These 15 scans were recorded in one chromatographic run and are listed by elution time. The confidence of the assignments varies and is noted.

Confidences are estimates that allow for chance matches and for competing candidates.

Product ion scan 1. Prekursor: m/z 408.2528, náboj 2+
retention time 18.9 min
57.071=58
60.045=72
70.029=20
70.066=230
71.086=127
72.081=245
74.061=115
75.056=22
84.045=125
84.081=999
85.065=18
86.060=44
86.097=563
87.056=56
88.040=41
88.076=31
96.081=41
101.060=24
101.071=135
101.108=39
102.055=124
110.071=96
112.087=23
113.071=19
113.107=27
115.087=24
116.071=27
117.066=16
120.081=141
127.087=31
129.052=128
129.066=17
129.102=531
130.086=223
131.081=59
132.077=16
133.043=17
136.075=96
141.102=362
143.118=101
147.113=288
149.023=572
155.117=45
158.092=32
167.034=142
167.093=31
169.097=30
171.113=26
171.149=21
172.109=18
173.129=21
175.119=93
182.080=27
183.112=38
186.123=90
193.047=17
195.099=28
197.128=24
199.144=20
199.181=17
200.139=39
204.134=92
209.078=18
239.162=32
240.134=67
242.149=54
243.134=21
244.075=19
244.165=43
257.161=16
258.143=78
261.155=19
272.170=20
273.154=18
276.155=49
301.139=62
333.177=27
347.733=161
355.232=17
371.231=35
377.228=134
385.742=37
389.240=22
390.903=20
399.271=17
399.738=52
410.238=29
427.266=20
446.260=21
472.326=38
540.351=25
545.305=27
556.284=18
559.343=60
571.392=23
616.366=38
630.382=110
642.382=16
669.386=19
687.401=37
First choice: (+57.02)-KAGLLEK
Confidence: very low, 30%
Peak identities: 84.045 [imm. E-H2O]; 84.081 [imm. K-NH3]; 86.097 [imm. L/I]; 101.108 [imm. K]; 102.055 [imm. E]; 129.102 [y1-H2O]; 130.086 [y1-NH3]; 147.113 [y1]; 186.123 [b1]; 240.134 [b2-NH3]; 242.149 [internal AGL]; 257.161 [b2]; 258.143 [y2-H2O]; 276.155 [y2]; 355.232 [internal AGLL]; 371.231 [y3-H2O]; 389.240 [y3]; 399.271 [a4]; 399.738 [precursor-NH3++]; 410.238 [b4-NH3]; 427.266 [b4]; 540.351 [b5]; 559.343 [y5]; 630.382 [y6]; 669.386 [b6]

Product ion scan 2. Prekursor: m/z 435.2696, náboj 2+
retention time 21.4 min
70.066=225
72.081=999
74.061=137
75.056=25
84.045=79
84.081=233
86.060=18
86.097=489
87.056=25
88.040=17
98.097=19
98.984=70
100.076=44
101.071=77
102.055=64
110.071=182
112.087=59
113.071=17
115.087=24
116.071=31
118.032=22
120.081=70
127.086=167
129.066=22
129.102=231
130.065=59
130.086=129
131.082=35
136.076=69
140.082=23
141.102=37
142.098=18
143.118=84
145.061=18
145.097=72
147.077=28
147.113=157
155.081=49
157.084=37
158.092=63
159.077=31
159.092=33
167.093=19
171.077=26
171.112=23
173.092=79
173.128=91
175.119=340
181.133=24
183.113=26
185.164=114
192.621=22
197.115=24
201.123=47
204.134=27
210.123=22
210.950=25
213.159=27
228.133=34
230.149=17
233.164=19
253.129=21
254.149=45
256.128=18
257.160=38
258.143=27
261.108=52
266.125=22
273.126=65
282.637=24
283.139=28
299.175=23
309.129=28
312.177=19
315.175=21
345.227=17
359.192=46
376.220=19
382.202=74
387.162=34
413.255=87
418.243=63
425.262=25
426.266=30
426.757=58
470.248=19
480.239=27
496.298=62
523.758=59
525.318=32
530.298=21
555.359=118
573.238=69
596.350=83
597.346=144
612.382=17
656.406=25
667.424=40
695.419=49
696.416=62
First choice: unknown

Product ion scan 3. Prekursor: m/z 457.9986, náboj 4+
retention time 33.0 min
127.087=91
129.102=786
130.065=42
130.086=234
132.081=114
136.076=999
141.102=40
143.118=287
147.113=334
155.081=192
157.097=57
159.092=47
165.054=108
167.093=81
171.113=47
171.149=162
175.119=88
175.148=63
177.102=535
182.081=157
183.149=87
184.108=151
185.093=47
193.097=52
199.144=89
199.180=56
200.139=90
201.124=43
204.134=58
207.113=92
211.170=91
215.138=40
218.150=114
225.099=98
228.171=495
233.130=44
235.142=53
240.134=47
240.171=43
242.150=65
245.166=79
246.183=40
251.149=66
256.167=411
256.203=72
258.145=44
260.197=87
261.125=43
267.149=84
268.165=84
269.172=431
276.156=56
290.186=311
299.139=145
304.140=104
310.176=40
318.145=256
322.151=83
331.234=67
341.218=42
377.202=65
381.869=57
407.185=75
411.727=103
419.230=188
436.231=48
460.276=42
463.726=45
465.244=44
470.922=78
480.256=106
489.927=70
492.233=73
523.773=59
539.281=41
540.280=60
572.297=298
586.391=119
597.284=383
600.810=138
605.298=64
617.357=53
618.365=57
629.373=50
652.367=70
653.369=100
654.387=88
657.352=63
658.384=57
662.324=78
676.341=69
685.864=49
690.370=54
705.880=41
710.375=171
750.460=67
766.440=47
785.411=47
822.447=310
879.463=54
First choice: (+57.02)-VVYPGLPSHPQHELAK
Confidence: high, 85%
Peak identities: 129.102 [a1]; 130.086 [y1-NH3]; 136.076 [imm. Y]; 147.113 [y1]; 157.097 [b1]; 200.139 [y2-H2O]; 201.124 [y2-NH3]; 218.150 [y2]; 228.171 [a2]; 256.167 [b2]; 268.165 [internal PGL]; 304.140 [internal PSH-H2O]; 318.145 [internal YPG]; 322.151 [internal PSH]; 331.234 [y3]; 381.869 [y10+++]; 411.727 [y7++]; 419.230 [b3]; 460.276 [y4]; 470.922 [y13+++]; 480.256 [y8++]; 523.773 [y9++]; 572.297 [y10++]; 657.352 [y12++]; 676.341 [internal PQHELA]; 705.880 [y13++]; 822.447 [y7]

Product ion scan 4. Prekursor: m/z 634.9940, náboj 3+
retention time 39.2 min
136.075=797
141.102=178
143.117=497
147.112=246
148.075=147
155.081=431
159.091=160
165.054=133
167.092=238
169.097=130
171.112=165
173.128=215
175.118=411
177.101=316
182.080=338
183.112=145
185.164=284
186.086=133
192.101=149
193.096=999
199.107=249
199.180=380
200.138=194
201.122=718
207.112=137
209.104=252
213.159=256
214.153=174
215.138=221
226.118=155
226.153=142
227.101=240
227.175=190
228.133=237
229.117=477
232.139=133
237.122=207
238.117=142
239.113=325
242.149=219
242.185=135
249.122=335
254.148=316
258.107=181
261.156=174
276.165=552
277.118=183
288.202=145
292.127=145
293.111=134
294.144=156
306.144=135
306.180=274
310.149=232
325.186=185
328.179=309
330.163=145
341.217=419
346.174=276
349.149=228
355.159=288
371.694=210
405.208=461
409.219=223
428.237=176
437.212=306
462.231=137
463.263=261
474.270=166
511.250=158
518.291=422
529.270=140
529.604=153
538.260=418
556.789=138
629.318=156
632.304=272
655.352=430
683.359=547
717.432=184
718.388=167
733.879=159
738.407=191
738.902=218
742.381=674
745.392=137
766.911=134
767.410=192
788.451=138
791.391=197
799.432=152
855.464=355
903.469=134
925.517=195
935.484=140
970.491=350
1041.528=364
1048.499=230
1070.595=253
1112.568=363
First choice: DIAHTPGVAADLSHIETR
Confidence: very high, 99%
Peak identities: 175.118 [y1]; 201.122 [a2]; 228.133 [internal GVA]; 229.117 [b2]; 242.149 [internal VAA]; 254.148 [internal PGV]; 258.107 [internal AAD]; 276.165 [y2]; 310.149 [internal AHT]; 325.186 [internal PGVA]; 328.179 [y5++]; 371.694 [y6++]; 405.208 [y3]; 409.219 [a4]; 428.237 [y7++]; 437.212 [b4]; 511.250 [internal PGVAAD]; 518.291 [y4]; 538.260 [b5]; 556.789 [y10++]; 629.318 [precursor-NH3+++]; 655.352 [y5]; 683.359 [y13++]; 733.879 [y14++]; 742.381 [y6]; 791.391 [b8]; 855.464 [y7]; 970.491 [y8]; 1041.528 [y9]; 1048.499 [b11]; 1112.568 [y10]

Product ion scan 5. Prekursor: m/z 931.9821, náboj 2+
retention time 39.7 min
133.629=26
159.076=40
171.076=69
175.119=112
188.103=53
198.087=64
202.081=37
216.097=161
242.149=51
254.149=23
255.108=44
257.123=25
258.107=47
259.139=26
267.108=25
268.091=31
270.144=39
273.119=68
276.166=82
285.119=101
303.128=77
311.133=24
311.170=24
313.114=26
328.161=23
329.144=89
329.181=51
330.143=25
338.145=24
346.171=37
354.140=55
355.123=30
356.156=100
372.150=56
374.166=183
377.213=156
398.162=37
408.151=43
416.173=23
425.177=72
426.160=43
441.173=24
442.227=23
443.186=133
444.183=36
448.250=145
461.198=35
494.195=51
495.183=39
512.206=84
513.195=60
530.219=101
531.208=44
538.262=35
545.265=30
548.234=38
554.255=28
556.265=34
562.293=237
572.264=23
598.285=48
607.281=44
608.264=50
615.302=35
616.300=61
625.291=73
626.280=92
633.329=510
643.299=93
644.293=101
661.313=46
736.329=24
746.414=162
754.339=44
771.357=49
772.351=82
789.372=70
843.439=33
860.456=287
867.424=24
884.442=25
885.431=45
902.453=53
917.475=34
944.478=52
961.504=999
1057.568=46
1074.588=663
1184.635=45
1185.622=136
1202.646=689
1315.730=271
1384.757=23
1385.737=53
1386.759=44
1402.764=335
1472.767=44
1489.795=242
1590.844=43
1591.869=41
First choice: ASNTSSLQITNIANATTR
Confidence: very high, 99%
Peak identities: 159.076 [b2]; 175.119 [y1]; 188.103 [internal NT-CO]; 198.087 [internal NT-H2O]; 202.081 [internal SN]; 216.097 [internal NT]; 242.149 [internal LQ]; 255.108 [b3-H2O]; 257.123 [internal ANA]; 259.139 [y2-NH3]; 273.119 [b3]; 276.166 [y2]; 285.119 [internal SNT-H2O]; 303.128 [internal SNT]; 311.170 [internal SLQ-H2O]; 329.181 [internal SLQ]; 346.171 [a4]; 356.156 [b4-H2O]; 374.166 [b4]; 377.213 [y3]; 443.186 [b5-H2O]; 448.250 [y4]; 461.198 [b5]; 530.219 [b6-H2O]; 531.208 [b6-NH3]; 545.265 [y5-NH3]; 548.234 [b6]; 562.293 [y5]; 616.300 [y6-NH3]; 633.329 [y6]; 643.299 [b7-H2O]; 644.293 [b7-NH3]; 661.313 [b7]; 746.414 [y7]; 771.357 [b8-H2O]; 772.351 [b8-NH3]; 789.372 [b8]; 860.456 [y8]; 884.442 [b9-H2O]; 885.431 [b9-NH3]; 902.453 [b9]; 944.478 [y9-NH3]; 961.504 [y9]; 1057.568 [y10-NH3]; 1074.588 [y10]; 1184.635 [y11-H2O]; 1185.622 [y11-NH3]; 1202.646 [y11]; 1315.730 [y12]; 1384.757 [y13-H2O]; 1385.737 [y13-NH3]; 1402.764 [y13]; 1472.767 [y14-NH3]; 1489.795 [y14]; 1590.844 [y15]

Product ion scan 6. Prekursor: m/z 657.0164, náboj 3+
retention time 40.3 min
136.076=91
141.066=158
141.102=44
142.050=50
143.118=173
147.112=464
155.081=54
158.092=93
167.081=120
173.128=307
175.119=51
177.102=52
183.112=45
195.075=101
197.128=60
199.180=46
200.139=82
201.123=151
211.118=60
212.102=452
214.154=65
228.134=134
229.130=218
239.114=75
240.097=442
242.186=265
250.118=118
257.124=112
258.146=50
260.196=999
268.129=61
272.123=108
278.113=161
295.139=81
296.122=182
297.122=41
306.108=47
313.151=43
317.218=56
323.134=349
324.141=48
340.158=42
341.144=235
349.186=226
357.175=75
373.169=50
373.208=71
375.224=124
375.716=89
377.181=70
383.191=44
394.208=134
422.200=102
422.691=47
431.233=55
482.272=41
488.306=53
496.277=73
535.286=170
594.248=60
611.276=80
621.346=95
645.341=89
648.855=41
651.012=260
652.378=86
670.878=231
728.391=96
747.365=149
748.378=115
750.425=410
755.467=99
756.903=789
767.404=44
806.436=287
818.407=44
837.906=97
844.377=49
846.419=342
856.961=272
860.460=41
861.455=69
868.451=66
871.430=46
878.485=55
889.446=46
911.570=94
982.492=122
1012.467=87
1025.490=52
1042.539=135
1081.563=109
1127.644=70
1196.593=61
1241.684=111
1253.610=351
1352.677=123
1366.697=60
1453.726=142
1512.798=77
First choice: (+57.02)-QATVGDVNTDRPGLLDLK
Confidence: low, 50%
Peak identities: 147.112 [y1]; 155.081 [internal PG]; 158.092 [a1]; 173.128 [internal TV-CO]; 183.112 [internal TV-H2O]; 201.123 [internal TV]; 229.130 [a2]; 239.114 [b2-H2O]; 240.097 [b2-NH3]; 242.186 [y2-H2O]; 257.124 [b2]; 258.146 [internal TVG]; 260.196 [y2]; 272.123 [internal VGD]; 340.158 [b3-H2O]; 341.144 [b3-NH3]; 373.169 [internal TVGD]; 375.224 [y3]; 488.306 [y4]; 496.277 [internal PGLLD]; 611.276 [b6-H2O]; 621.346 [y11++]; 651.012 [precursor-H2O+++]; 670.878 [y12++]; 728.391 [y13++]; 755.467 [y7]; 756.903 [y14++]; 806.436 [y15++]; 846.419 [b16-H2O++]; 856.961 [y16++]; 911.570 [y8]; 1127.644 [y10]; 1241.684 [y11]; 1512.798 [y14]

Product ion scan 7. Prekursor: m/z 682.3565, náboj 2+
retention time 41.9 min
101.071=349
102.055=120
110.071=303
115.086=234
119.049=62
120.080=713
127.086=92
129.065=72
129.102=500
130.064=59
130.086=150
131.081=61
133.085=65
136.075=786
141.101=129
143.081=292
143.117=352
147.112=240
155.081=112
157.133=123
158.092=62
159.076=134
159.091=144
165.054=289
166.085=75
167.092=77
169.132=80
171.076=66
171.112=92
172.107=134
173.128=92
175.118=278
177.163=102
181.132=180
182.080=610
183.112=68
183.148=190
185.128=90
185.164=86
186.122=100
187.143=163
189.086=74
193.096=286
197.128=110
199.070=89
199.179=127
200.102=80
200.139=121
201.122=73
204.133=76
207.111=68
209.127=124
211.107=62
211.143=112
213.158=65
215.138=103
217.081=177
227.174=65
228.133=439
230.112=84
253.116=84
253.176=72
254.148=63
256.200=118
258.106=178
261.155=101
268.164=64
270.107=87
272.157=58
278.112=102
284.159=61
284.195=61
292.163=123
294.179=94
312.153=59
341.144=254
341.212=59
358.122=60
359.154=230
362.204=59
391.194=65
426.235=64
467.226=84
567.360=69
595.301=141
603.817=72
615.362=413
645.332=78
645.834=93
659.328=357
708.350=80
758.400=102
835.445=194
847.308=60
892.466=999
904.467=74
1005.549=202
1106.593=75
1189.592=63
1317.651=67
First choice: no confident match

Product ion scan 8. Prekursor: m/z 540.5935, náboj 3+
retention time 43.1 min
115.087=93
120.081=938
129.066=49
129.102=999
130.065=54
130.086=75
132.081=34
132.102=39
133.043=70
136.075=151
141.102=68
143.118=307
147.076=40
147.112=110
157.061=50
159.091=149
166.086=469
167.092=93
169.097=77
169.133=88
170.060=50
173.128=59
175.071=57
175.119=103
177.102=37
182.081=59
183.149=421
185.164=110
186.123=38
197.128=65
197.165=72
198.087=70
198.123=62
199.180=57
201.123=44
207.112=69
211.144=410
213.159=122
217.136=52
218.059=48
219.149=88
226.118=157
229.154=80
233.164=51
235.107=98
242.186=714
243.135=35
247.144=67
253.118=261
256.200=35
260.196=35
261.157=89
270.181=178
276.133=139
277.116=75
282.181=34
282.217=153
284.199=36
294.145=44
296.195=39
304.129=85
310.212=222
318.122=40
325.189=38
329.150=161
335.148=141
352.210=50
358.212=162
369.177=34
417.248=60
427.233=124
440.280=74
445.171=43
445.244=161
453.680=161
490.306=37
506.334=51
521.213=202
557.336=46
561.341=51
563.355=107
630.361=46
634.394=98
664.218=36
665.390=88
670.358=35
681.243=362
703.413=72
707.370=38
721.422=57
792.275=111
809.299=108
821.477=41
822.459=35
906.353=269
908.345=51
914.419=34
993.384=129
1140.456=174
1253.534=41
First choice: (+57.02)-VIPLFSPQC(+57.02)GEC(+57.02)R
Confidence: low, 55%
Peak identities: 120.081 [imm. F]; 129.102 [a1]; 133.043 [imm. C(cam)]; 175.119 [y1]; 242.186 [a2]; 270.181 [b2]; 318.122 [y2-NH3]; 335.148 [y2]; 358.212 [internal PLF]; 445.171 [y7-NH3++]; 445.244 [internal PLFS]; 453.680 [y7++]; 521.213 [y4]; 664.218 [y5-NH3]; 670.358 [internal PLFSPQ]; 681.243 [y5]; 792.275 [y6-NH3]; 809.299 [y6]; 906.353 [y7]; 993.384 [y8]; 1140.456 [y9]; 1253.534 [y10]

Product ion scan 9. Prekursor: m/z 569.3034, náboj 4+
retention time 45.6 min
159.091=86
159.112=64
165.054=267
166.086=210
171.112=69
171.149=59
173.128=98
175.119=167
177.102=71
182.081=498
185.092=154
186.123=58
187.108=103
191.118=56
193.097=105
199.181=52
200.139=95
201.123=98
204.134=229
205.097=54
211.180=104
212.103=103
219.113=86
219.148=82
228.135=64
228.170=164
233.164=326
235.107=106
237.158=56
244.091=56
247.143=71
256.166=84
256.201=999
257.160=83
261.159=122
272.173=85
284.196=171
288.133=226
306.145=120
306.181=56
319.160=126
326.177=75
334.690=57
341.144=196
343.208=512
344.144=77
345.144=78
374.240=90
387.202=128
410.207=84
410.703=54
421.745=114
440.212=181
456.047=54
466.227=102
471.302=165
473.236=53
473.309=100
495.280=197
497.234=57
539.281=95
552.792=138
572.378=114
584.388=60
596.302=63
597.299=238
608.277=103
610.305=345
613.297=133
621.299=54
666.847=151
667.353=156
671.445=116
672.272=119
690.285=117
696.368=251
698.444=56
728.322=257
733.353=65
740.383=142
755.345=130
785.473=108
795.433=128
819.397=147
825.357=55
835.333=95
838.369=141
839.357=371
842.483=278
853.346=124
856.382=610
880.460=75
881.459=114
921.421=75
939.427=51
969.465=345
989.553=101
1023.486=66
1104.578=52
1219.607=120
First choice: (+57.02)-AKPNEVVFLDDFGSNLKPAR
Confidence: low, 55%
Other contenders: AKPNE(+57.02)VVFLDDFGSNLKPAR (very low, 5%)
The fragments leave the site open.
Peak identities (first sequence): 175.119 [y1]; 257.160 [b2]; 341.144 [internal PNE]; 343.208 [y3]; 344.144 [internal LDD]; 421.745 [y8++]; 440.212 [internal PNEV]; 471.302 [y4]; 495.280 [y9++]; 539.281 [internal PNEVV]; 552.792 [y10++]; 584.388 [y5]; 597.299 [b5]; 610.305 [y11++]; 666.847 [y12++]; 667.353 [y12++ isotope]; 696.368 [b6]; 740.383 [y13++]; 795.433 [b7]; 842.483 [y8]; 989.553 [y9]; 1104.578 [y10]; 1219.607 [y11]

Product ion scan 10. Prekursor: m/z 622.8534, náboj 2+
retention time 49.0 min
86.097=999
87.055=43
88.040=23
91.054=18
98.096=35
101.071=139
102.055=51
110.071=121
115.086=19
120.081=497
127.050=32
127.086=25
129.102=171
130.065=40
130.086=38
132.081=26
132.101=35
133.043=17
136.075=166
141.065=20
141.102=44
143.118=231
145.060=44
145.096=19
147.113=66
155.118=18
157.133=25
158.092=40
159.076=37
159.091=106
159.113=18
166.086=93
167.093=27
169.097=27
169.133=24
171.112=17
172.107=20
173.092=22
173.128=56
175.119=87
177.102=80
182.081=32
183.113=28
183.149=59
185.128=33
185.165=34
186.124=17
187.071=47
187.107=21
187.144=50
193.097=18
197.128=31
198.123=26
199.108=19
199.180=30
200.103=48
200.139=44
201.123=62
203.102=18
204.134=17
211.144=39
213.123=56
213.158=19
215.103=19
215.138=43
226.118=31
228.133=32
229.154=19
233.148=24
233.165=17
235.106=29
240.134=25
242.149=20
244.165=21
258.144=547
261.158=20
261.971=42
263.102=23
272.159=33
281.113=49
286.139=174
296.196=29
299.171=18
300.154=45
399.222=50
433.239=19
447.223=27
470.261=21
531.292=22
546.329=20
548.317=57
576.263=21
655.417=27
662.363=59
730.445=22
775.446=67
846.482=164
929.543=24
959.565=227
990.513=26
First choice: (+57.02)-DIIALNPLYR
Confidence: moderate, 70%
Peak identities: 86.097 [imm. L/I]; 87.055 [imm. N]; 88.040 [imm. D]; 136.075 [imm. Y]; 145.060 [a1]; 157.133 [internal IA-CO]; 158.092 [y1-NH3]; 175.119 [y1]; 183.149 [internal PL-CO]; 185.128 [internal IA]; 200.139 [internal LN-CO]; 211.144 [internal PL]; 228.133 [internal LN]; 258.144 [a2]; 286.139 [b2]; 299.171 [internal ALN]; 399.222 [b3]; 470.261 [b4]; 531.292 [y4-NH3]; 548.317 [y4]; 662.363 [y5]; 775.446 [y6]; 846.482 [y7]; 959.565 [y8]

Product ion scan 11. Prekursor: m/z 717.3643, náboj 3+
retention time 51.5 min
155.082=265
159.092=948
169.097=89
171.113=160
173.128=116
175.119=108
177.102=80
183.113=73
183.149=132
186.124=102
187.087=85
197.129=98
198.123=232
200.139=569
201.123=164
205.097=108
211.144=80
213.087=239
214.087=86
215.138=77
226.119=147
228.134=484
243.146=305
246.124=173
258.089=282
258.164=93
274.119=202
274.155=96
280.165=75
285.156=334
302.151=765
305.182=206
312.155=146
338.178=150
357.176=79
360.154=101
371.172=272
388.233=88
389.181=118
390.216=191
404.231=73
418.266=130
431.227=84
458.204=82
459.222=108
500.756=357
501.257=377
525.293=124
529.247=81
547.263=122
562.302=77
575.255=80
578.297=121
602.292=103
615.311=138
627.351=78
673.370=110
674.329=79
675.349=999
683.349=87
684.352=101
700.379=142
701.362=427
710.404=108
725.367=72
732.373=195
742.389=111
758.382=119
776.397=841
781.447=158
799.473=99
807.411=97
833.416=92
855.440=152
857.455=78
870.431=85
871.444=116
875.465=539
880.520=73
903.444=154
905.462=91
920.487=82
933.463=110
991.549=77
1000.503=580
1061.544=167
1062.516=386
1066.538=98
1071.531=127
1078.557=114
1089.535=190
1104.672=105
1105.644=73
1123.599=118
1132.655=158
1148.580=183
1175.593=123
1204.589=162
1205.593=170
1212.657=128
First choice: (+57.02)-GKFPDVPGFSWVTPC(+57.02)ISAK
Confidence: moderate, 70%
Peak identities: 159.092 [imm. W]; 200.139 [y2-H2O]; 201.123 [y2-NH3]; 226.119 [b2-NH3]; 243.146 [b2]; 302.151 [internal PGF]; 305.182 [y3]; 312.155 [internal PDV]; 338.178 [y6++]; 360.154 [internal FPD]; 389.181 [internal PGFS]; 390.216 [b3]; 418.266 [y4]; 458.204 [internal VTPC(+57.02)]; 459.222 [internal FPDV]; 529.247 [internal PC(+57.02)ISA]; 578.297 [y5]; 602.292 [b5]; 673.370 [a6]; 674.329 [internal PGFSWV]; 675.349 [y6]; 683.349 [b6-H2O]; 701.362 [b6]; 725.367 [y13++]; 758.382 [y7-H2O]; 776.397 [y7]; 855.440 [b8]; 857.455 [y8-H2O]; 875.465 [y8]; 1061.544 [y9]; 1071.531 [b10-H2O]; 1089.535 [b10]; 1148.580 [y10]

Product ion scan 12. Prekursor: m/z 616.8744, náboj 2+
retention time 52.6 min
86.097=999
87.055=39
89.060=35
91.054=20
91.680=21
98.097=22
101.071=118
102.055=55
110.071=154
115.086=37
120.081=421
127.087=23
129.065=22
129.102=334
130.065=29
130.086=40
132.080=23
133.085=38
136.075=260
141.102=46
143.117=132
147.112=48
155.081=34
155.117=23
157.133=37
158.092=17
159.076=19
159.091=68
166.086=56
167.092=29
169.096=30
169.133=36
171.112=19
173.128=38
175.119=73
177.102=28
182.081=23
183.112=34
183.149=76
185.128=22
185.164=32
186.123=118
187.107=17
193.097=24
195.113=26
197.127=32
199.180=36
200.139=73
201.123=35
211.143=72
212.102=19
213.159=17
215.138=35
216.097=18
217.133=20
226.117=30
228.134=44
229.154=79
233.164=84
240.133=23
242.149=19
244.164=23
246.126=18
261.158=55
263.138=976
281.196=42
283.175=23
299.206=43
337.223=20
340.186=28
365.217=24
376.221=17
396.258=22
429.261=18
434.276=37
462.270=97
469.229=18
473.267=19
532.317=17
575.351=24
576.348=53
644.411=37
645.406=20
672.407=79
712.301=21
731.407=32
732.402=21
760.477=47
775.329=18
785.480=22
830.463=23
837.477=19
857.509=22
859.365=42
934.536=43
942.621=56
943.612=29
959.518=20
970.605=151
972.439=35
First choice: GKLPPGPIPLPF
Confidence: very high, 99%
Peak identities: 86.097 [imm. L/I]; 120.081 [imm. F]; 127.087 [internal PG-CO]; 155.081 [internal PG]; 166.086 [y1]; 169.096 [b2-NH3]; 183.149 [internal LP-CO]; 186.123 [b2]; 195.113 [internal PP]; 211.143 [internal LP]; 263.138 [y2]; 281.196 [b3-H2O]; 299.206 [b3]; 365.217 [internal LPPG]; 376.221 [y3]; 396.258 [b4]; 429.261 [b9++]; 462.270 [internal PPGPI]; 473.267 [y4]; 532.317 [b6-H2O]; 575.351 [internal PGPIPL]; 760.477 [b8]; 837.477 [y8]; 857.509 [b9]; 934.536 [y9]; 970.605 [b10]

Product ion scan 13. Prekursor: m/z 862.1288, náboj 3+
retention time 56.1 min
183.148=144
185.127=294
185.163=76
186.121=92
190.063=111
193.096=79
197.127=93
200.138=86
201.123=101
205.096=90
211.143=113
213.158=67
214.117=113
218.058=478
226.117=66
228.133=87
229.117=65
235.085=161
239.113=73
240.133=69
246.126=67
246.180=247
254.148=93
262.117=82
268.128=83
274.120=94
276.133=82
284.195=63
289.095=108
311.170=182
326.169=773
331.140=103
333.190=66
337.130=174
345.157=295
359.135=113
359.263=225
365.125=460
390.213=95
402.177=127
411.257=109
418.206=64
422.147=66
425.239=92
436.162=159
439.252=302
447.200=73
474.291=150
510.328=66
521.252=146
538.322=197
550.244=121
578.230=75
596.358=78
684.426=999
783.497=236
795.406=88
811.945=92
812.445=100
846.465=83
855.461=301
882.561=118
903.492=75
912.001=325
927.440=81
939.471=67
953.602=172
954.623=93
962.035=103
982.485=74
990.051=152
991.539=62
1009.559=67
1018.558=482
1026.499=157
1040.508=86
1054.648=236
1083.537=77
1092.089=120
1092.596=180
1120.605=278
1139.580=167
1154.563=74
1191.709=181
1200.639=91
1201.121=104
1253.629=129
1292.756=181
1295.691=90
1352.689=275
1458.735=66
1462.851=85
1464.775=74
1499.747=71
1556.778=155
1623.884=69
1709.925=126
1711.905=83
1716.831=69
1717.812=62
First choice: ALC(+57.02)GFGGVLSC(+57.02)GLTHTAVVPLDLVK
Confidence: very high, 99%
Peak identities: 185.127 [b2]; 214.117 [internal GGV]; 246.180 [y2]; 262.117 [internal GFG]; 326.169 [internal PLD]; 331.140 [internal LC(+57.02)G]; 345.157 [b3]; 359.263 [y3]; 365.125 [internal C(+57.02)GF]; 402.177 [b4]; 422.147 [internal C(+57.02)GFG]; 425.239 [internal VPLD]; 439.252 [internal PLDL]; 474.291 [y4]; 538.322 [internal PLDLV]; 596.358 [y11++]; 684.426 [y6]; 783.497 [y7]; 811.945 [y15++]; 812.445 [y15++ isotope]; 846.465 [y16-H2O++]; 855.461 [y16++]; 882.561 [y8]; 903.492 [y17-NH3++]; 912.001 [y17++]; 953.602 [y9]; 990.051 [y19++]; 1009.559 [y20-H2O++]; 1018.558 [y20++]; 1054.648 [y10]; 1092.089 [y21++]; 1092.596 [y21++ isotope]; 1120.605 [y22++]; 1191.709 [y11]; 1200.639 [y23++]; 1292.756 [y12]; 1462.851 [y14]; 1709.925 [y16]

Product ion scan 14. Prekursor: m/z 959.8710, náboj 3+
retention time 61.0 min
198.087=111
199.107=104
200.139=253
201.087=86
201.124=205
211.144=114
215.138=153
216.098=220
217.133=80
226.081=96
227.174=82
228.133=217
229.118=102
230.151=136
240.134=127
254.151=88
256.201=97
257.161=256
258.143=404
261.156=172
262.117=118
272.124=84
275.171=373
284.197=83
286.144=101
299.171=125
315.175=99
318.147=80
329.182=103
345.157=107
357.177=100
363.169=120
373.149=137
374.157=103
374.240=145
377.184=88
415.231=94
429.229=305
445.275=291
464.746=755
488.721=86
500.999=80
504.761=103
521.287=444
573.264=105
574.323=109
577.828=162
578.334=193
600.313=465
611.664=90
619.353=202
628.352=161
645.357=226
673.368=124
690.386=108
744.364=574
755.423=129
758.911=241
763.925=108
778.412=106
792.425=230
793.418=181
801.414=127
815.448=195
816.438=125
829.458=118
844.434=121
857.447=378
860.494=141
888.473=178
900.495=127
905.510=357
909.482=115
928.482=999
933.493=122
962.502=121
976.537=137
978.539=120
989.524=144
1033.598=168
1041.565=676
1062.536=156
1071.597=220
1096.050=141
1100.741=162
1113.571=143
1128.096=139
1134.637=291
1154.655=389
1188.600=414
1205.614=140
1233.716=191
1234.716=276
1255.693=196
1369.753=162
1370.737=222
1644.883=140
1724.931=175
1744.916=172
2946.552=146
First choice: not identified

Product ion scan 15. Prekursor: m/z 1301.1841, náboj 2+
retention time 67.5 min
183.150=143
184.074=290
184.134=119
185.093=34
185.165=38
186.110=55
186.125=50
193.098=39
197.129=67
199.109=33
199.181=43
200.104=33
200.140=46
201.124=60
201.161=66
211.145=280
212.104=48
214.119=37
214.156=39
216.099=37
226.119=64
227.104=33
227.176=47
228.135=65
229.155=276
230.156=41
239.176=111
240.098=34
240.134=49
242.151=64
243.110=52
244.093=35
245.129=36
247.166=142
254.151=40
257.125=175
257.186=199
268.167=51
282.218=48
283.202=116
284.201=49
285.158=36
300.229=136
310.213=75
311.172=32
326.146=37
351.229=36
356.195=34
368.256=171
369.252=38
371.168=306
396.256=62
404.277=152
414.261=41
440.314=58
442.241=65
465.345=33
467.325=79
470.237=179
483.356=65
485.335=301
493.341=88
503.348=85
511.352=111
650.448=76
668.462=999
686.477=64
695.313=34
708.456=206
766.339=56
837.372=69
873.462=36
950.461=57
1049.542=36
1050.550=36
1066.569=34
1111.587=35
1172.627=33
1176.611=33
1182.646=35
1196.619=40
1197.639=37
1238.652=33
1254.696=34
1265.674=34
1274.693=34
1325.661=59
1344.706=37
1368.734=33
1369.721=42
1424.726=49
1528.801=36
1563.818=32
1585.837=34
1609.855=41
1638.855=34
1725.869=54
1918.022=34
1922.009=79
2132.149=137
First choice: (+57.02)-AQNVPLPVSTLVEFVIAATDC(+57.02)TAK
Confidence: moderate, 75%
Peak identities: 200.140 [y2-H2O]; 201.124 [y2-NH3]; 240.098 [b2-NH3]; 257.125 [b2]; 371.168 [b3]; 442.241 [a4]; 470.237 [b4]; 695.313 [y6]; 766.339 [y7]; 837.372 [y8]; 950.461 [y9]; 1049.542 [y10]; 1050.550 [y10 isotope]; 1066.569 [y20++]; 1196.619 [y11]; 1325.661 [y12]; 1424.726 [y13]; 1638.855 [y15]; 1725.869 [y16]; 1922.009 [y18]; 2132.149 [y20]

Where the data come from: Conditions of this sample: material: liver. Cleaved with trypsin. How were the ions fragmented? By HCD.